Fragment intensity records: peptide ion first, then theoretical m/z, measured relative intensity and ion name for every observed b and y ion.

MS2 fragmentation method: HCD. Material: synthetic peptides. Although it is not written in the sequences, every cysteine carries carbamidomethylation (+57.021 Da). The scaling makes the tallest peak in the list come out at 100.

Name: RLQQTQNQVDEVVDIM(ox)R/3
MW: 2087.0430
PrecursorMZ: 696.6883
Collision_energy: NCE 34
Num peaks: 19
175.119 87 y1
270.192 16 b2
398.251 52 b3
435.233 79 b7^2
435.238 79 y3
499.262 67 b8^2
526.310 100 b4
550.265 69 y4
627.357 43 b5
649.334 89 y5
748.402 25 y6
755.416 91 b6
869.459 94 b7
877.445 24 y7
992.472 88 y8
997.517 78 b8
1211.613 16 b10
1219.599 15 y10
1340.655 24 b11

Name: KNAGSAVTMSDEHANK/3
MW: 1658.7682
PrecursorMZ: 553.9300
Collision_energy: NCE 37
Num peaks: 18
131.081 4 y2^2
147.113 27 y1
243.145 15 b2
261.156 16 y2
314.182 5 b3
332.193 22 y3
365.198 6 b8^2
458.236 16 b5
469.252 38 y4
529.273 96 b6
598.294 33 y5
628.341 48 b7
713.321 23 y6
729.389 32 b8
800.353 100 y7
931.394 42 y8
1032.442 47 y9
1131.510 5 y10

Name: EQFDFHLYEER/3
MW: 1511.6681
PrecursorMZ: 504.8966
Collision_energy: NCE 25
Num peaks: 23
175.119 3 y1
217.106 1 y3^2
258.108 4 b2
298.637 1 y4^2
304.162 9 y2
355.179 1 y5^2
402.669 1 b6^2
405.177 1 b3
423.709 23 y6^2
433.204 7 y3
459.211 1 b7^2
497.243 48 y7^2
520.204 1 b4
554.757 69 y8^2
596.267 14 y4
628.291 100 y9^2
667.272 1 b5
692.320 1 y10^2
709.352 12 y5
804.331 1 b6
846.410 2 y6
993.479 1 y7
1108.506 1 y8

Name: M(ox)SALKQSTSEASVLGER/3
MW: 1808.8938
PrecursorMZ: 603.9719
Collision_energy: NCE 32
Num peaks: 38
175.119 21 y1
235.075 33 b2
237.637 1 y4^2
287.171 2 y5^2
304.162 3 y2
306.112 21 b3
338.178 1 b6^2
361.183 63 y3
381.694 2 b7^2
419.196 12 b4
432.218 3 b8^2
474.267 100 y4
475.734 3 b9^2
540.255 11 b10^2
547.291 5 b5
568.283 1 y11^2
573.336 39 y5
575.774 6 b11^2
619.290 4 b12^2
660.367 92 y6
675.349 7 b6
696.360 9 y13^2
731.405 66 y7
752.902 4 y14^2
762.381 7 b7
788.420 4 y15^2
818.398 1 b16^2
831.936 4 y16^2
860.447 20 y8
863.429 6 b8
947.479 27 y9
950.461 4 b9
1048.527 4 y10
1079.504 3 b10
1135.559 7 y11
1150.541 1 b11
1237.573 1 b12
1263.618 5 y12

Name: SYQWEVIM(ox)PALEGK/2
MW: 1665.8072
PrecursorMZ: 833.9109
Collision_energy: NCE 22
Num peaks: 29
147.113 3 y1
204.134 27 y2
251.103 20 b2
333.177 30 y3
379.161 64 b3
446.261 11 y4
487.273 1 y9^2
517.298 1 y5
551.794 1 y10^2
565.241 30 b4
614.351 100 y6
644.834 9 y11^2
694.283 36 b5
708.863 51 y12^2
761.386 69 y7
790.395 3 y13^2
793.352 41 b6
874.470 90 y8
906.436 23 b7
973.539 69 y9
1053.471 37 b8
1102.581 67 y10
1150.524 1 b9
1221.561 5 b10
1288.661 73 y11
1334.645 9 b11
1416.719 4 y12
1463.688 9 b12
1520.709 1 b13

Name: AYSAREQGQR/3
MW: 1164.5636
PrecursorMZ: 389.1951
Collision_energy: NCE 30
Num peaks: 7
175.119 11 y1
235.108 4 b2
422.723 9 y7^2
466.239 100 y8^2
488.258 4 y4
547.771 24 y9^2
617.300 8 y5

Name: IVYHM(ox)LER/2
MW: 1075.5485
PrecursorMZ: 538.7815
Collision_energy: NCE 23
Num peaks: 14
175.119 12 y1
213.160 26 b2
304.162 3 y2
351.174 11 y5^2
376.223 4 b3
417.246 3 y3
432.705 100 y6^2
482.239 25 y7^2
513.282 5 b4
564.281 10 y4
660.317 3 b5
701.340 18 y5
864.403 49 y6
902.444 3 b7

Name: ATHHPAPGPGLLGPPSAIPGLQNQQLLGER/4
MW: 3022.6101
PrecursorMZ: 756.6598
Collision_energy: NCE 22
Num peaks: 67
175.119 6 y1
257.130 1 b8^3
304.162 2 y2
310.151 1 b3
358.208 1 y6^2
361.183 26 y3
422.238 2 y7^2
435.235 1 b14^3
447.210 2 b4
462.228 3 b10^2
467.586 1 b15^3
474.267 17 y4
479.259 6 y8^2
496.597 1 b16^3
518.770 16 b11^2
520.276 3 b17^3
543.289 6 y9^2
557.970 2 b18^3
575.312 25 b12^2
587.351 14 y5
590.321 1 b19^3
599.831 2 y10^2
603.823 30 b13^2
609.328 1 b20^3
615.300 5 b6
647.023 3 b21^3
652.349 5 b14^2
676.868 81 y12^2
689.709 2 b22^3
715.410 16 y6
727.724 4 b23^3
733.410 5 y13^2
744.391 3 b16^2
769.374 1 b8
770.410 8 b24^3
779.910 39 b17^2
813.096 11 b25^3
836.452 100 b18^2
843.468 7 y7
850.791 12 b26^3
860.971 2 y16^2
884.978 1 b19^2
888.485 3 b27^3
907.493 1 b28^3
909.497 18 y17^2
913.489 11 b20^2
923.448 1 b10
938.008 14 y18^2
950.507 1 b29^3
951.182 1 y28^3
957.511 17 y8
970.031 14 b21^2
994.550 2 y19^2
1034.060 11 b22^2
1036.532 4 b11
1085.570 7 y9
1091.082 4 b23^2
1149.616 5 b12
1155.111 2 b24^2
1156.640 1 y23^2
1198.654 1 y10
1206.638 9 b13
1219.140 2 b25^2
1255.675 1 y11
1275.682 1 b26^2
1352.728 13 y12
1671.897 1 b18

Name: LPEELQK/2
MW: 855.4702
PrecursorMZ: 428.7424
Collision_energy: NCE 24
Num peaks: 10
147.113 9 y1
211.144 6 b2
275.171 1 y2
372.200 100 y6^2
388.255 1 y3
469.229 2 b4
517.298 3 y4
646.341 15 y5
710.372 2 b6
743.393 33 y6

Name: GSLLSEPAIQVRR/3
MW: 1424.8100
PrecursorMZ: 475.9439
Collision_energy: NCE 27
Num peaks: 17
145.061 1 b2
175.119 2 y1
258.145 6 b3
279.677 1 y4^2
336.219 1 y5^2
371.229 2 b4
371.738 1 y6^2
420.264 21 y7^2
458.261 1 b5
484.785 8 y8^2
528.301 100 y9^2
558.347 1 y4
584.844 68 y10^2
641.385 12 y11^2
671.431 1 y5
742.468 1 y6
839.521 1 y7

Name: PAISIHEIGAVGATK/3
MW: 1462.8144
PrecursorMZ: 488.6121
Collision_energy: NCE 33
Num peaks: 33
147.113 39 y1
169.097 76 b2
248.160 43 y2
282.181 17 b3
310.182 88 b6^2
319.198 9 y3
369.213 22 b4
374.703 87 b7^2
376.219 41 y4
431.245 6 b8^2
459.756 19 b9^2
475.287 24 y5
482.297 17 b5
491.769 82 y10^2
495.274 15 b10^2
544.809 2 b11^2
546.325 14 y6
548.311 11 y11^2
573.319 8 b12^2
591.828 40 y12^2
603.346 100 y7
619.356 11 b6
648.370 49 y13^2
683.888 75 y14^2
716.430 66 y8
748.399 12 b7
845.473 53 y9
861.483 3 b8
918.504 4 b9
982.532 27 y10
989.541 9 b10
1145.631 2 b12
1182.648 6 y12

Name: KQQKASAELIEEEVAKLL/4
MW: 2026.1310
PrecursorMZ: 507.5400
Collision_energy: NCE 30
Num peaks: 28
132.102 20 y1
245.186 15 y2
257.161 3 b2
272.197 14 y5^2
373.281 24 y3
385.219 11 b3
436.235 18 b8^2
444.318 70 y4
492.777 100 b9^2
513.314 3 b4
543.386 41 y5
549.319 58 b10^2
584.352 5 b5
613.841 45 b11^2
632.686 4 b17^3
671.383 4 b6
672.429 27 y6
678.362 43 b12^2
742.421 2 b7
742.883 34 b13^2
792.417 5 b14^2
801.472 14 y7
827.936 9 b15^2
871.463 6 b8
891.983 4 b16^2
930.514 4 y8
984.547 9 b9
1097.631 3 b10